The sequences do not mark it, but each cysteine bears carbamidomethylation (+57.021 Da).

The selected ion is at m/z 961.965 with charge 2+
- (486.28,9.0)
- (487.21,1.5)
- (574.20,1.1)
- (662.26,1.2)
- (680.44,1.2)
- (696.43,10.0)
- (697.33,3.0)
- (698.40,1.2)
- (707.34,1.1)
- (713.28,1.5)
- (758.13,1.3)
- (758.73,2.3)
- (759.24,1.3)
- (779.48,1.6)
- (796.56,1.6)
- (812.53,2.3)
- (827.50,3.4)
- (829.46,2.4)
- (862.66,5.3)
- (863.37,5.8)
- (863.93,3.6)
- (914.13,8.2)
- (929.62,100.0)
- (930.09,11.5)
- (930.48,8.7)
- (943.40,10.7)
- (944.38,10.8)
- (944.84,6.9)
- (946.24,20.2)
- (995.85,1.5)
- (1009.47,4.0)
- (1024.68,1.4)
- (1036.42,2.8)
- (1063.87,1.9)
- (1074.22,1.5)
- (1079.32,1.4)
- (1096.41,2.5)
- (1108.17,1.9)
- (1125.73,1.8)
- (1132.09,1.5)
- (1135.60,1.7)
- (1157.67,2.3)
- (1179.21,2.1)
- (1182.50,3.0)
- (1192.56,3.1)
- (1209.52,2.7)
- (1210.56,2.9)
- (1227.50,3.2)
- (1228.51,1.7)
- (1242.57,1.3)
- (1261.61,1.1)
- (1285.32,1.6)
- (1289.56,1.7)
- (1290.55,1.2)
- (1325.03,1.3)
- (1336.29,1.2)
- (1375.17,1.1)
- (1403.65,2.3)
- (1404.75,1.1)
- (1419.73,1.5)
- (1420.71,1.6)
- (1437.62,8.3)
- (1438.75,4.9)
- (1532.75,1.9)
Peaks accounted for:
| m/z | ion |
|---|---|
| 486.28 | y4 |
| 487.21 | y4 M+1 |
| 696.43 | y6 |
| 697.33 | y6 M+1 |
| 827.50 | y7 |
| 1096.41 | b9 |
| 1157.67 | y10-17 |
| 1209.52 | b10-18 |
| 1210.56 | b10-17 |
| 1227.50 | b10 |
| 1228.51 | b10 M+1 |
| 1403.65 | y12 |
| 1404.75 | y12 M+1 |
| 1437.62 | b12 |
| 1438.75 | b12 M+1 |
Sequence: NLYENDM(ox)ISMPIPEIK (0.98)
Calculated mass: 1921.9165 Da; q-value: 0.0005; Residues the ladder does not order: N1-E4, N5-S9, P11-I12, P13-K16

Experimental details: Organism: Saccharomyces cerevisiae. The study tests which residues of the TFIIH subunit Tfb2 (p52) HubA domain are needed to hold the translocase Ssl2 (XPB) in TFIIH, using systematic mutagenesis in budding yeast lacking or carrying TFB6. Sample conditions: material: Rad3-protein A immunoprecipitate (TFIIH) from whole-cell extract; medium: CSM minus leucine; extract: IgG pull-down, TEV elution, trypsin digest. The enzyme used for digestion was trypsin. Data acquired on Orbitrap Eclipse. The fragment scans are low resolution (about ±0.5 m/z).